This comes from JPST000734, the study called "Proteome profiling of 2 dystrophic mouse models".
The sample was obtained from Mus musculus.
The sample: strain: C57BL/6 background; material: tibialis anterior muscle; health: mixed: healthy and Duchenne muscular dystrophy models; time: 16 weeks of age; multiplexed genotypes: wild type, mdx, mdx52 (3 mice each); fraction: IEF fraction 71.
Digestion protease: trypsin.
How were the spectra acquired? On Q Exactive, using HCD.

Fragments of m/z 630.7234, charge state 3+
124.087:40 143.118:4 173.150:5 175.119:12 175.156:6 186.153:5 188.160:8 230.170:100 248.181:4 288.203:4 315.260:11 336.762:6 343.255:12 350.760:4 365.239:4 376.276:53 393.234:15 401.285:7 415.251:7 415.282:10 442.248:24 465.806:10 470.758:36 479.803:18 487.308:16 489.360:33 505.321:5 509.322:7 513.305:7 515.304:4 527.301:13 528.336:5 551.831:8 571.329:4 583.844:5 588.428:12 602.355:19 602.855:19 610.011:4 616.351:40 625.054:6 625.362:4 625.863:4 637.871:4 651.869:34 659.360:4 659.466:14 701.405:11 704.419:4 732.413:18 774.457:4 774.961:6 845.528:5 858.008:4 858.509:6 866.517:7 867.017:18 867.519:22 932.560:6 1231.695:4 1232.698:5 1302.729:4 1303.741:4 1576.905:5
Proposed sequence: [+229.1629]-IK[+229.1629]EESGEAVLK[+229.1629], 0.99
Modifications: a TMT 6/10/11-plex tag on the N-terminus, a TMT 6/10/11-plex tag on K2 and a TMT 6/10/11-plex tag on K11
Precursor mass error: +2.2 ppm
Bonds covered: 10 of 10
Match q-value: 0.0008
Residues whose order the peaks leave open: none
Identified fragments:
124.087 40 ?
143.118 4 ?
173.150 5 ?
175.119 12 ?
175.156 6 ?
186.153 5 ?
188.160 8 ?
230.170 100 whole tag
248.181 4 ?
288.203 4 ?
315.260 11 a1
336.762 6 ?
343.255 12 b1
350.760 4 b2(2+)
365.239 4 ?
376.276 53 y1
393.234 15 ?
401.285 7 ?
415.251 7 ?
415.282 10 b3(2+)
442.248 24 ?
465.806 10 ?
470.758 36 ?
479.803 18 b4(2+)
487.308 16 ?
489.360 33 y2
505.321 5 ?
509.322 7 ?
513.305 7 ?
515.304 4 ?
527.301 13 ?
528.336 5 ?
551.831 8 b6(2+)
571.329 4 ?
583.844 5 ?
588.428 12 y3
602.355 19 ?
602.855 19 ?
610.011 4 ?
616.351 40 b7(2+)
625.054 6 ?
625.362 4 ?
625.863 4 ?
637.871 4 ?
651.869 34 b8(2+)
659.360 4 ?
659.466 14 y4
701.405 11 b9(2+)
704.419 4 ?
732.413 18 ?
774.457 4 y10(2+)
774.961 6 y10(2+) isotope
845.528 5 y6
858.008 4 ?
858.509 6 ?
866.517 7 ?
867.017 18 ?
867.519 22 ?
932.560 6 y7
1231.695 4 b7
1232.698 5 b7 isotope
1302.729 4 b8
1303.741 4 b8 isotope
1576.905 5 ?